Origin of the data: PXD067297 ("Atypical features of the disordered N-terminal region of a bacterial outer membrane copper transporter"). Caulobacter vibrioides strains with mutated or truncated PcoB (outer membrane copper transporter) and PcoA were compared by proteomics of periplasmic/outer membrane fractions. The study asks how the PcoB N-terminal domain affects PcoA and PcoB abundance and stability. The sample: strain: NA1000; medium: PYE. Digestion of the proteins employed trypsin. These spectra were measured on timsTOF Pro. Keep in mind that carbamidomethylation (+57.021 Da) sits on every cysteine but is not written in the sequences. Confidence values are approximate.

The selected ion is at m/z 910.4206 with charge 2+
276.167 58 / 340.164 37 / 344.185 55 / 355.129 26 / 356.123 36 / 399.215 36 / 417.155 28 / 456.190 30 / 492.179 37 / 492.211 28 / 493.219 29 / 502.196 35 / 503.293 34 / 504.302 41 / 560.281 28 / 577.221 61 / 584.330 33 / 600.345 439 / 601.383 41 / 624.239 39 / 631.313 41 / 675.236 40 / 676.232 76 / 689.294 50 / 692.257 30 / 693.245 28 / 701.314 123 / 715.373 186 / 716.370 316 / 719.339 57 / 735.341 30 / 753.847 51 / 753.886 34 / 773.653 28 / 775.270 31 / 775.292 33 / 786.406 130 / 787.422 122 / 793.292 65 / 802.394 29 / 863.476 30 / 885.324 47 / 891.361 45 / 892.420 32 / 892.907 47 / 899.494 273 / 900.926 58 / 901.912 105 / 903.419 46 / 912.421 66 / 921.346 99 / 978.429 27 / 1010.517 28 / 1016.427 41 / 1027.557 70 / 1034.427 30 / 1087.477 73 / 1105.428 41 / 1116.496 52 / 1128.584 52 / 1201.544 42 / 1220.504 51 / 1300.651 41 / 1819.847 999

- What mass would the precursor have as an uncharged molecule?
  1818.827 Da, where the mass equals 2 times (m/z − 1.00728).

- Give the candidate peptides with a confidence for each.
  * EADGFGDTQIADPLNTR (near certain)

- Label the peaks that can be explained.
  276.167 is y2, 355.129 is b4-H2O, 502.196 is b5-H2O, 503.293 is y4, 577.221 is b6, 600.345 is y5, 692.257 is b7, 715.373 is y6, 775.292 is b8-H2O, 786.406 is y7, 793.292 is b8, 899.494 is y8, 901.912 is precursor-NH3++, 921.346 is b9, 1010.517 is y9-NH3, 1016.427 is b10-H2O, 1027.557 is y9, 1034.427 is b10, 1087.477 is b11-H2O, 1128.584 is y10, 1220.504 is b12, 1300.651 is y12, 1819.847 is precursor